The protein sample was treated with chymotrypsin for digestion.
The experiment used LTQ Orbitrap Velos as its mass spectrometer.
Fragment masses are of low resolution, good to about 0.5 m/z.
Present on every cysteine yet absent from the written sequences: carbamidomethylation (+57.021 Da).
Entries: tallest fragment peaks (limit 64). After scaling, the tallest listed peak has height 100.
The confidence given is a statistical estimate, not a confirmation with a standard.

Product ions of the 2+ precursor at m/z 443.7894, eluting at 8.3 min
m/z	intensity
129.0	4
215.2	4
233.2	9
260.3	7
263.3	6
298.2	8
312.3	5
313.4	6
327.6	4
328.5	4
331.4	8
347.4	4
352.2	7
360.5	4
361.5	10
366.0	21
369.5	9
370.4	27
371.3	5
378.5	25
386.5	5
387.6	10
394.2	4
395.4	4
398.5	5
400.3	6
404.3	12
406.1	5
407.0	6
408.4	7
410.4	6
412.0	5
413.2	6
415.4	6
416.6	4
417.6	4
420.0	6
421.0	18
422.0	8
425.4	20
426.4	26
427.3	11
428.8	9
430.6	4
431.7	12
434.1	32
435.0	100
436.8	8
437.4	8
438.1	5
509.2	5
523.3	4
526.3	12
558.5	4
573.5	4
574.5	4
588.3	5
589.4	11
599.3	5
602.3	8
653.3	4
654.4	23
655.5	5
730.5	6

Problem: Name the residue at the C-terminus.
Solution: The residue is leucine or isoleucine (L/I).

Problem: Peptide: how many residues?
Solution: Peptide length = 8 residues.

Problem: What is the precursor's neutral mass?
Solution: The m/z less the proton mass (1.00728), all multiplied by 2, is 885.564 Da.

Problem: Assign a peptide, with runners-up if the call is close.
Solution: GVKQIKTL, 99%

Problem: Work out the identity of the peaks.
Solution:
215.2 y2-H2O
233.2 y2
361.5 y3
366.0 y6++
378.5 b7++
413.2 b4
435.0 precursor-H2O++
526.3 b5
602.3 y5
654.4 b6
655.5 b6 13C
730.5 y6